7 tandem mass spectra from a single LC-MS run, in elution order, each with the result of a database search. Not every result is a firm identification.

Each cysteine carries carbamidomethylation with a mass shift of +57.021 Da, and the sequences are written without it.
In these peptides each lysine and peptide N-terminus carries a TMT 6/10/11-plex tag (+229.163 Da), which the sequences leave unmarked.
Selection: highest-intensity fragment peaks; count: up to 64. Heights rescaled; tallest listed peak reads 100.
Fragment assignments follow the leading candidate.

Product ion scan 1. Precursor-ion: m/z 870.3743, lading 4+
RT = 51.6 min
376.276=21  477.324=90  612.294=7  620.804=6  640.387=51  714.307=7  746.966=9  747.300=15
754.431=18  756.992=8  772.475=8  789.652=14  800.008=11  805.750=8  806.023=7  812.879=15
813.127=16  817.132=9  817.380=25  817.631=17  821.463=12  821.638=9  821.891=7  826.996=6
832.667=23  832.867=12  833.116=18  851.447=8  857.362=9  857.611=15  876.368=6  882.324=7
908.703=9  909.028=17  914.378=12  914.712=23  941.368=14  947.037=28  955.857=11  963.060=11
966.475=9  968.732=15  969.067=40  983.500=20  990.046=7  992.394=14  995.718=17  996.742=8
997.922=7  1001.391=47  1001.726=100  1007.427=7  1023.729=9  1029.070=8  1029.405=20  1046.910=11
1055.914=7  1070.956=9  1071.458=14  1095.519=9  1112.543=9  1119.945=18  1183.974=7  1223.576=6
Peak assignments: 376.276 = y1+; 477.324 = y2+; 640.387 = y3+; 754.431 = y4+; 983.500 = y6+; 1112.543 = y7+; 620.804 = y8++; 882.324 = b12++; 955.857 = b13++; 1055.914 = b15++; 1119.945 = b16++; 746.966 = b16+++; 1183.974 = b17++; 789.652 = b17+++; 832.667 = b18+++; 909.028 = b20+++; 947.037 = b21+++; 1001.391 = b22+++; 851.447 = y5-NH3+; 966.475 = y6-NH3+; 1095.519 = y7-NH3+; 1223.576 = y8-NH3+; 612.294 = y8-NH3++; 1046.910 = b15-H2O++; 1070.956 = b16-H3PO4++; 747.300 = b16+++ 13C; 1001.726 = b22+++ 13C; 1071.458 = b16-H3PO4++ 13C
Call: STHS[Phospho]HQS[Phospho]DHQNDFSLQQEDNNYTK [25%]; else S[Phospho]THS[Phospho]HQSDHQNDFSLQQEDNNYTK [25%]; else ST[Phospho]HS[Phospho]HQSDHQNDFSLQQEDNNYTK [15%]; else S[Phospho]THSHQS[Phospho]DHQNDFSLQQEDNNYTK [10%]; else something else [25%]
Precursor neutral mass: 3477.468 Da

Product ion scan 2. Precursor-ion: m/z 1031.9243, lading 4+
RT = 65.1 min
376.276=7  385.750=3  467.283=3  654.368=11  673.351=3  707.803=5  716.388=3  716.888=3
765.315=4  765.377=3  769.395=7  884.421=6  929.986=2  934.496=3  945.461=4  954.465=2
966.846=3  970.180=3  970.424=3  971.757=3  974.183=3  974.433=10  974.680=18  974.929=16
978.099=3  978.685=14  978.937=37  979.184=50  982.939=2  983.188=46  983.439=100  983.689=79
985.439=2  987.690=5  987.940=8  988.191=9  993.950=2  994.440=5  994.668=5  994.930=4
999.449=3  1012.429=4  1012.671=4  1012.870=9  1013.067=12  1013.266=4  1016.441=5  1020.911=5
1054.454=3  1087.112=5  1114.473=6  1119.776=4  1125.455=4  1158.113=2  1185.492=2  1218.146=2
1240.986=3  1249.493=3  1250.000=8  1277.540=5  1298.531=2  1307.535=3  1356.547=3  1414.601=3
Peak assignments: 376.276 = y1+; 654.368 = y3+; 769.395 = y4+; 884.421 = y5+; 999.449 = y6+; 1114.473 = y7+; 1277.540 = y8+; 1414.601 = y9+; 707.803 = y9++; 765.315 = y10++; 1020.911 = y14++; 1249.493 = y18++; 673.351 = b7++; 1298.531 = b17++; 1240.986 = y18-NH3++; 385.750 = b3-H3PO4++; 467.283 = b4-H3PO4++; 765.377 = b9-H3PO4++; 993.950 = b13-H3PO4++; 1250.000 = y18++ 13C
Call: KNS[Phospho]YSLNS[Phospho]DNNNDHMQDDHYDDDDYDK [70%]; else KNS[Phospho]YS[Phospho]LNSDNNNDHMQDDHYDDDDYDK [10%]; else KNSYS[Phospho]LNS[Phospho]DNNNDHMQDDHYDDDDYDK [5%]
Precursor neutral mass: 4123.668 Da

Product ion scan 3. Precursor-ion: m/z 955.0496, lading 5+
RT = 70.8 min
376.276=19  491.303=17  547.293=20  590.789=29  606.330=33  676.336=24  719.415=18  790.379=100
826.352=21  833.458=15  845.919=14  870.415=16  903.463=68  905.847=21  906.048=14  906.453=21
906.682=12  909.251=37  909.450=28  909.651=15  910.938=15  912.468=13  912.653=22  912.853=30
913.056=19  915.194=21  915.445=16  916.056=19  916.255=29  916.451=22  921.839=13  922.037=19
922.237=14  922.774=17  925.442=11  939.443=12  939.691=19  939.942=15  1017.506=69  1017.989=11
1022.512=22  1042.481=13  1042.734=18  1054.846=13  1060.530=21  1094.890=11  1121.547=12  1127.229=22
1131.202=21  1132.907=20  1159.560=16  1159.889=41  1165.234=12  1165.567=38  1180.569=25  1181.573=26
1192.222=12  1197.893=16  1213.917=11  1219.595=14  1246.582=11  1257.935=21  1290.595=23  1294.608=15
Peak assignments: 376.276 = y1+; 491.303 = y2+; 606.330 = y3+; 719.415 = y4+; 833.458 = y5+; 1054.846 = y20+++; 1197.893 = y24+++; 547.293 = b3+; 676.336 = b4+; 790.379 = b5+; 903.463 = b6+; 1017.506 = b7+; 1180.569 = b8+; 1294.608 = b9+; 1181.573 = b8+ 13C
Call: TSEENINYNSNNS[Phospho]NENS[Phospho]VQDKKSVEEHNIDDK [20%]; else TSEENINYNSNNSNENS[Phospho]VQDKKS[Phospho]VEEHNIDDK [15%]; else TSEENINYNSNNS[Phospho]NENSVQDKKS[Phospho]VEEHNIDDK [15%]; else TSEENINYNS[Phospho]NNS[Phospho]NENSVQDKKSVEEHNIDDK [15%]; else something else [35%]
Precursor neutral mass: 4770.212 Da

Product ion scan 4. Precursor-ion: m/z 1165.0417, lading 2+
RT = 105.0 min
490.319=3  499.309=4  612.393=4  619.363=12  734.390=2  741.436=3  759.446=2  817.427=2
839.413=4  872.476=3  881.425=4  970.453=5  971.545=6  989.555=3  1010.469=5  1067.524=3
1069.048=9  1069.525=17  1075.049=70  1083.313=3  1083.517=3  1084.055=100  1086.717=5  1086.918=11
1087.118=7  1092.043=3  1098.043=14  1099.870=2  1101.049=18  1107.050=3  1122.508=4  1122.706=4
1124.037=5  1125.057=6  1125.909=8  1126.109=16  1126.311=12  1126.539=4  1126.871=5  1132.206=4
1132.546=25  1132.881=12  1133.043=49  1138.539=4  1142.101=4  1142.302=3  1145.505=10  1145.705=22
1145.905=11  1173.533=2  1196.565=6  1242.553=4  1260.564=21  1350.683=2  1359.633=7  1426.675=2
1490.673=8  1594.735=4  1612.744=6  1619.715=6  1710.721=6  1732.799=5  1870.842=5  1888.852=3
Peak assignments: 490.319 = y2+; 619.363 = y3+; 734.390 = y4+; 881.425 = y5+; 1010.469 = y6+; 1173.533 = y7+; 1260.564 = y8+; 1359.633 = y9+; 1490.673 = y10+; 1619.715 = y11+; 1732.799 = y12+; 839.413 = b5+; 970.453 = b6+; 1069.525 = b7+; 1710.721 = b12+; 817.427 = y5-CH4SO+; 1196.565 = y8-CH4SO+; 1242.553 = y8-H2O+; 1426.675 = y10-CH4SO+; 1888.852 = y14-H3PO4+; 499.309 = b3-H3PO4+; 612.393 = b4-H3PO4+; 741.436 = b5-H3PO4+; 872.476 = b6-H3PO4+; 971.545 = b7-H3PO4+; 1138.539 = b8-H2O+; 1350.683 = b10-H3PO4+; 1612.744 = b12-H3PO4+; 1133.043 = precursor-CH4SO++
Call: ISS[Phospho]IEMVSYEM[Oxidation]DENK [60%]; else IS[Phospho]SIEMVSYEM[Oxidation]DENK [40%]
Precursor neutral mass: 2328.069 Da

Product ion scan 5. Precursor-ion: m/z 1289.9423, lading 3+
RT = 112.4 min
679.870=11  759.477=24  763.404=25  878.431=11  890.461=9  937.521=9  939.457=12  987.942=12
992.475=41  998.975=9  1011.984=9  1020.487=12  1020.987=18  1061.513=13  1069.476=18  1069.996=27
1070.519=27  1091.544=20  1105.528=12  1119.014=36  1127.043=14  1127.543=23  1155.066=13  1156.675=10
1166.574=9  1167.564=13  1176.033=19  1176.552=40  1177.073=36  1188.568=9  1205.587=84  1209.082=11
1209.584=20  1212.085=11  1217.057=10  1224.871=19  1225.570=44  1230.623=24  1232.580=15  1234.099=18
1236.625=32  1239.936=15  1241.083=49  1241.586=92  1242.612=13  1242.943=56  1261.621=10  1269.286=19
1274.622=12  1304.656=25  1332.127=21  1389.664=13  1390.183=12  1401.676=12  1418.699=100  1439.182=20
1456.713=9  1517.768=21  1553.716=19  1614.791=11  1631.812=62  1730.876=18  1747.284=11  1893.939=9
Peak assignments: 763.404 = y4+; 878.431 = y5+; 992.475 = y6+; 1091.544 = y7+; 1205.587 = y8+; 1304.656 = y9+; 1418.699 = y10+; 1517.768 = y11+; 1631.812 = y12+; 1730.876 = y13+; 1893.939 = y14+; 759.477 = b3+; 1456.713 = b9+; 987.942 = b13++; 1069.476 = b14++; 1119.014 = b15++; 1176.033 = b16++; 1225.570 = b17++; 1332.127 = b19++; 1188.568 = y8-NH3+; 1401.676 = y10-NH3+; 1614.791 = y12-NH3+; 1156.675 = b7-H3PO4+; 679.870 = b9-H3PO4++; 1020.487 = b14-H3PO4++; 1127.043 = b16-H3PO4++; 1217.057 = b17-NH3++; 1020.987 = b14-H3PO4++ 13C; 1127.543 = b16-H3PO4++ 13C
Call: KGDNTS[Phospho]LSDMEEEYVNVNVNVNDEEEK [50%]; else KGDNTSLS[Phospho]DMEEEYVNVNVNVNDEEEK [30%]; else KGDNT[Phospho]SLSDMEEEYVNVNVNVNDEEEK [20%]
Precursor neutral mass: 3866.805 Da

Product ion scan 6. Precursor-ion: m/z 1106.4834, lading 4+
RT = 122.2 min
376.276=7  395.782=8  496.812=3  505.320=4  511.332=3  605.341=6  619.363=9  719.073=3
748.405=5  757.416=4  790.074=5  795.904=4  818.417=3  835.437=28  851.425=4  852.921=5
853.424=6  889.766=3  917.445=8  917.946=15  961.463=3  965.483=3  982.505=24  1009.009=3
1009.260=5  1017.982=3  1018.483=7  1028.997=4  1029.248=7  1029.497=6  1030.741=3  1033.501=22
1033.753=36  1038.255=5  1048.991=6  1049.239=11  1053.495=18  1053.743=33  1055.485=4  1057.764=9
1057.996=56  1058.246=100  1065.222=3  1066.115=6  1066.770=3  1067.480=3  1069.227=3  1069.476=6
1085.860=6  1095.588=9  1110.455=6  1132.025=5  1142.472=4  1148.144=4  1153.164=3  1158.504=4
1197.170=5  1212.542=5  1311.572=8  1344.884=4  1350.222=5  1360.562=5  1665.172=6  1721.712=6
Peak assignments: 376.276 = y1+; 505.320 = y2+; 619.363 = y3+; 748.405 = y4+; 835.437 = y5+; 982.505 = y6+; 1095.588 = y7+; 1360.562 = y31+++; 795.904 = b11++; 852.921 = b12++; 917.445 = b13++; 1017.982 = b15++; 1132.025 = b17++; 818.417 = y5-NH3+; 965.483 = y6-NH3+; 1311.572 = b20-NH3++; 853.424 = b12++ 13C; 917.946 = b13++ 13C; 1018.483 = b15++ 13C
Call: NIDNELIDDRYNESNNNCSET[Phospho]S[Phospho]NNLLFSENEK [50%]; else NIDNELIDDRYNESNNNCS[Phospho]ETS[Phospho]NNLLFSENEK [25%]; else NIDNELIDDRYNESNNNCS[Phospho]ET[Phospho]SNNLLFSENEK [10%]; else something else [15%]
Precursor neutral mass: 4421.904 Da

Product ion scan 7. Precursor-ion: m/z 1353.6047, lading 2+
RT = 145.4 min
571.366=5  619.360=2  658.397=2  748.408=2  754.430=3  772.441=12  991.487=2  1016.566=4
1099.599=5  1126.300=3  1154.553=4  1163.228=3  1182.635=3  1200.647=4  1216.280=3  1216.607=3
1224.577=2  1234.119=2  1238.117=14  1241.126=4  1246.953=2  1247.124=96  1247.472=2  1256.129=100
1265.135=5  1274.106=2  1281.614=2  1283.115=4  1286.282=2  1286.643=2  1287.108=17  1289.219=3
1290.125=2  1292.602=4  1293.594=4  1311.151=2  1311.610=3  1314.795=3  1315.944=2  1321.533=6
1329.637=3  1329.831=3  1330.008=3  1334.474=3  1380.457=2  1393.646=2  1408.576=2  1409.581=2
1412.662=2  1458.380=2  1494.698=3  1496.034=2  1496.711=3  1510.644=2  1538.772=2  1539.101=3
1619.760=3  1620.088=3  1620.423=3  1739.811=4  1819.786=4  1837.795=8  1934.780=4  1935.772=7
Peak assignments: 619.360 = y3+; 748.408 = y4+; 991.487 = y6+; 1154.553 = y7+; 1321.533 = y8+; 1408.576 = y9+; 1934.780 = y13+; 571.366 = b3+; 658.397 = b4+; 772.441 = b5+; 1016.566 = b7+; 754.430 = b5-H2O+; 1099.599 = b8-H3PO4+; 1200.647 = b9-H3PO4+; 1281.614 = b9-NH3+; 1409.581 = y9+ 13C; 1935.772 = y13+ 13C
Call: DILSNPFT[Phospho]TSS[Phospho]YNEENEK [50%]; else DILSNPFT[Phospho]TS[Phospho]SYNEENEK [15%]; else DILSNPFTT[Phospho]SS[Phospho]YNEENEK [15%]; else DILSNPFTT[Phospho]S[Phospho]SYNEENEK [5%]; else something else [15%]
Precursor neutral mass: 2705.195 Da

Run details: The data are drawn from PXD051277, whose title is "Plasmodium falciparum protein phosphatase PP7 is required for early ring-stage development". Species sampled: Plasmodium falciparum 3D7. Sample details: strain: 3D7 DiCre PP7-HA:loxP; material: schizonts (saponin-lysed parasite pellet); medium: RPMI 1640 with Albumax II in human erythrocytes; extract: SMOAC phosphopeptide enrichment, basic reversed-phase fractionation; tmt channels: vehicle (DMSO) vs rapamycin-induced PP7 disruption, 5 each; fraction: fraction 4. Protein cleavage by trypsin. MS/MS on Orbitrap Eclipse, fragmentation by CID.